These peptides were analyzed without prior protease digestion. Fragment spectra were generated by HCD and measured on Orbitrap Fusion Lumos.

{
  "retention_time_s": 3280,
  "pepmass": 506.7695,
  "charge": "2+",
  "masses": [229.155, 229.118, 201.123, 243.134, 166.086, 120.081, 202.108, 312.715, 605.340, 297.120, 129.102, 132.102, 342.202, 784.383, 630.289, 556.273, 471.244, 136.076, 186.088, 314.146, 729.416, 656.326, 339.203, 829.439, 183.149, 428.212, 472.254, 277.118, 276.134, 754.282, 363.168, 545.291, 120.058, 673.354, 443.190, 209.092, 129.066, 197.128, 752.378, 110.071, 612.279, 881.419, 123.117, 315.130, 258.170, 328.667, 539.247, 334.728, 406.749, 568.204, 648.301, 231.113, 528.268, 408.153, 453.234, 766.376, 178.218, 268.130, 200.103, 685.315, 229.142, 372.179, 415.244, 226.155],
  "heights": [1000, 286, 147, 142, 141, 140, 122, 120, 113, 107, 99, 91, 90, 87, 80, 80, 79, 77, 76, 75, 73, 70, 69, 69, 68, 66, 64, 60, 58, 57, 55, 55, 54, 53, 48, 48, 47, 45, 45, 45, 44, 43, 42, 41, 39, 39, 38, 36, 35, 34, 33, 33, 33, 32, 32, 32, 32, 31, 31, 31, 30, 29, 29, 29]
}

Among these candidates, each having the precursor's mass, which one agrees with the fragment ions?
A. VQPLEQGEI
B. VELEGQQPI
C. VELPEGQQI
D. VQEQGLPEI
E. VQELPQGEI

VELEGQQPI, candidate B. Ion types: b and y; matched: 2 for A, 8 for B, 4 for C, 2 for D and 2 for E.

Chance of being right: 99%
Identified fragments: 132.10 y1, 201.12 a2, 229.12 b2, 229.16 y2, 297.12 internal EGQ-H2O, 314.15 internal GQQ, 315.13 internal EGQ, 339.20 y3-H2O, 342.20 b3, 372.18 internal ELE, 428.21 internal LEGQ, 443.19 internal EGQQ, 453.23 b4-H2O, 471.24 b4, 528.27 b5, 656.33 b6, 766.38 b7-H2O, 784.38 b7